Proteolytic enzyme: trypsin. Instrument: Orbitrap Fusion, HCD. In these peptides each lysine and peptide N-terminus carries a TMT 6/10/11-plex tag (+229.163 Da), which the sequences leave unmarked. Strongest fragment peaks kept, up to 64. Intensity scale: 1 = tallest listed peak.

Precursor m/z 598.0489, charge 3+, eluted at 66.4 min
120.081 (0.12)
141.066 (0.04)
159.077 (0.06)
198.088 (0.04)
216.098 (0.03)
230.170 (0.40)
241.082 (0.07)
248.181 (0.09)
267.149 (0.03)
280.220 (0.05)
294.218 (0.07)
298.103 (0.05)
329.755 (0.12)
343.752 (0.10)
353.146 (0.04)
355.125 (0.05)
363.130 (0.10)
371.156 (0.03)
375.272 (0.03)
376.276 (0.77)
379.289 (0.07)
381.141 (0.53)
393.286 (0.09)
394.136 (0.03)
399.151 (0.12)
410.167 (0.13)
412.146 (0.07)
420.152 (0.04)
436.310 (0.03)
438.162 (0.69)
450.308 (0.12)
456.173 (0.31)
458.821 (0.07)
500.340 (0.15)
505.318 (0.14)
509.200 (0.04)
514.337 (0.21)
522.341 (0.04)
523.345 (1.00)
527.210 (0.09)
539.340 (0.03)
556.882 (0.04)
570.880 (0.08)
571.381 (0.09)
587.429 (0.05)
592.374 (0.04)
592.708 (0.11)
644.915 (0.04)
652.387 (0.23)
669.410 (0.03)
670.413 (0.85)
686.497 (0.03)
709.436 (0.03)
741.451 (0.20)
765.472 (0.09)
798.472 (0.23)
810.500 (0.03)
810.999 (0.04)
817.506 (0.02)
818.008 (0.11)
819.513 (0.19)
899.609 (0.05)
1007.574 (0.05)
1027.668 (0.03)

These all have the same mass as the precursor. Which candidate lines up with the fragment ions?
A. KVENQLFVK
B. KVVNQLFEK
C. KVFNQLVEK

Pick B, KVVNQLFEK.

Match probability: 99%
Fragment annotation: 376.28 (y1), 505.32 (y2), 652.39 (y3), 765.47 (y4), 1007.57 (y6), 587.43 (b1), 294.22 (b1^2+), 686.50 (b2), 343.75 (b2^2+), 393.29 (b3^2+), 899.61 (b4), 450.31 (b4^2+), 1027.67 (b5), 514.34 (b5^2+), 570.88 (b6^2+), 592.37 (prec-NH3^3+), 120.08 (F immonium), 230.17 (intact tag), 571.38 (b6^2+ M+1)